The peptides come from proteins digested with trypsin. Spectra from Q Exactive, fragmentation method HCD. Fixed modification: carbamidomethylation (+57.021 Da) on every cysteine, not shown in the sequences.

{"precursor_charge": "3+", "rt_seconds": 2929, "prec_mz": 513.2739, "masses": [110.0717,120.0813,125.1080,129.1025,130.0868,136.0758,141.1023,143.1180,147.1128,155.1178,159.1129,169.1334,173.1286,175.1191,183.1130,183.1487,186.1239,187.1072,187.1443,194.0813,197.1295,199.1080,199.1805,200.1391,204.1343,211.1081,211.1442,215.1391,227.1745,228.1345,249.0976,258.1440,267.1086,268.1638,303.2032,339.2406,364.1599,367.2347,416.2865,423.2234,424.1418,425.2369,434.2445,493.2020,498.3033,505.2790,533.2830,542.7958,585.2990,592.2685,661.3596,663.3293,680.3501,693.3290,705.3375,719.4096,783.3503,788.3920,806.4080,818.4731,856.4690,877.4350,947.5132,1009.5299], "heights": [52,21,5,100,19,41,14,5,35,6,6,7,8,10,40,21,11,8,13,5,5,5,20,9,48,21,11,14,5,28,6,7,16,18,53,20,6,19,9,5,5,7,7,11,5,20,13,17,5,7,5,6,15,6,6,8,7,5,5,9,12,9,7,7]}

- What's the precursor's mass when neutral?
  1536.800 Da, i.e. (m/z − 1.00728) × 3.

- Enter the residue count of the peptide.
  Number of residues: 14.

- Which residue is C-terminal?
  K = lysine.

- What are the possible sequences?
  {"LNPEHEVTIAMVGK": "near certain, 99%"}

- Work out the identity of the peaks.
  imm. H at 110.07; y1-H2O at 129.10; y1-NH3 at 130.09; y1 at 147.11; y2-H2O at 186.12; y2-NH3 at 187.11; a2 at 200.14; y2 at 204.13; b2-NH3 at 211.11; b2 at 228.13; y3 at 303.20; int. PEH at 364.16; y4 at 434.24; int. PEHE at 493.20; y5 at 505.28; y10²⁺ at 542.80; int. PEHEV at 592.27; y7 at 719.41; y8 at 818.47; y9 at 947.51

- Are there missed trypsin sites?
  No site was missed.